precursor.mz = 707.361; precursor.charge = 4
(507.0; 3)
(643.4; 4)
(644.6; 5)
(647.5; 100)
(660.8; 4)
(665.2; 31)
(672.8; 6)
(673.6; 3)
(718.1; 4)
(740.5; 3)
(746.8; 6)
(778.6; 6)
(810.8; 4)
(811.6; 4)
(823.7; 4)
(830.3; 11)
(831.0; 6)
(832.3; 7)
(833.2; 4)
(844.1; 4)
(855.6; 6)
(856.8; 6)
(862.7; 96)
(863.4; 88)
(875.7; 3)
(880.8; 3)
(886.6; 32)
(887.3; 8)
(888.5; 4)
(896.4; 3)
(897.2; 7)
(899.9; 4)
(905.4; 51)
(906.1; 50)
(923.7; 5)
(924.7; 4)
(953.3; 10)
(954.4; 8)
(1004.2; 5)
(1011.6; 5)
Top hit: (+57.02)-IGAPGVEEIKNNLFFEGVDWEHIR (prob. 35%); IGAPGVEE(+57.02)IKNNLFFEGVDWEHIR (prob. 15%); IGAPGVE(+57.02)EIKNNLFFEGVDWEHIR (prob. 15%); anything else (prob. 35%)
The site of the modification is ambiguous.
Measured neutral mass: 2825.415 Da
Ion assignments (top candidate): 740.5 y5, 855.6 y6, 886.6 y23+++, 923.7 b9, 1011.6 y8

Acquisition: The material is from Mus musculus. The study asks whether TET1 has catalytic activity-independent functions at bivalent genes in mouse embryonic stem cells by mapping its protein interactome. FLAG-tagged TET1 immunoprecipitates were compared with empty-vector immunoprecipitates by SILAC, in two label-swapped biological replicates. enzyme=trypsin. MS2 spectra: CID, acquired on LTQ Orbitrap Velos. Low-resolution MS/MS; allow 0.5 m/z on fragment masses.